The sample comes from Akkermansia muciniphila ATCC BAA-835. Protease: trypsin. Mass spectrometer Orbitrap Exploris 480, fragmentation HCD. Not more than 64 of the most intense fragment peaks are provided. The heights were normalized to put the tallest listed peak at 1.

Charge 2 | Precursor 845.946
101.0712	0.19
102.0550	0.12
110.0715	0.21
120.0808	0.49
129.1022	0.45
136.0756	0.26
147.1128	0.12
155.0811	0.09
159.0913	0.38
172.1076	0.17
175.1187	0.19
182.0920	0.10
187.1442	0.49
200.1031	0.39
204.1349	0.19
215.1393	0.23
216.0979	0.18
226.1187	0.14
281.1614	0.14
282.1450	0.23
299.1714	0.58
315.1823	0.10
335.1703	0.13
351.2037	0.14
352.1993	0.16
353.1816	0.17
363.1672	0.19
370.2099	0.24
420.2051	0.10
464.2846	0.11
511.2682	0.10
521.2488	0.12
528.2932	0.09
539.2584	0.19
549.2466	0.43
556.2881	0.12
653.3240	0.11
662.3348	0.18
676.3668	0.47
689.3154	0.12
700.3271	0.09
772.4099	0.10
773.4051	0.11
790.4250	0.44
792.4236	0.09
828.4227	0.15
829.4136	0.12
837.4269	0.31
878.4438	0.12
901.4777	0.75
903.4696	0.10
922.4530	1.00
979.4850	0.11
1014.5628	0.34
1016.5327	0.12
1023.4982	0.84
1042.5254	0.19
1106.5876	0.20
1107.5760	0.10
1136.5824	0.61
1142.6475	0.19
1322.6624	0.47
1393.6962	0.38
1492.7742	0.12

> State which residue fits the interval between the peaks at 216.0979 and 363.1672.
The observed gap, 147.0693, agrees with the residue mass of phenylalanine (F), 147.0684.

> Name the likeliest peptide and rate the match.
#1 SGAFWKLPQPDLFGK (very likely, 90%)

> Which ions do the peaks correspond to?
101.0712 imm. Q; 120.0808 imm. F; 129.1022 y1-H2O; 147.1128 y1; 159.0913 imm. W; 204.1349 y2; 216.0979 b3; 335.1703 a4; 351.2037 y3; 363.1672 b4; 464.2846 y4; 521.2488 a5; 549.2466 b5; 662.3348 b12-NH3²⁺; 676.3668 y6; 772.4099 b7-H2O; 773.4051 b7-NH3; 790.4250 b7; 901.4777 y8; 1014.5628 y9; 1142.6475 y10

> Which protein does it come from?
Peptidase C39-like domain-containing protein (Amuc_0690, B2UPZ2), residues 32 to 46.

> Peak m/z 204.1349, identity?
The peak at m/z 204.1349 belongs to y2, i.e. the last 2 residues (GK), charge 1+.

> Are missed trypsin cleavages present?
The chain stayed uncut after K6, which makes 1.

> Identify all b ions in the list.
b3, b4, b5 and b7.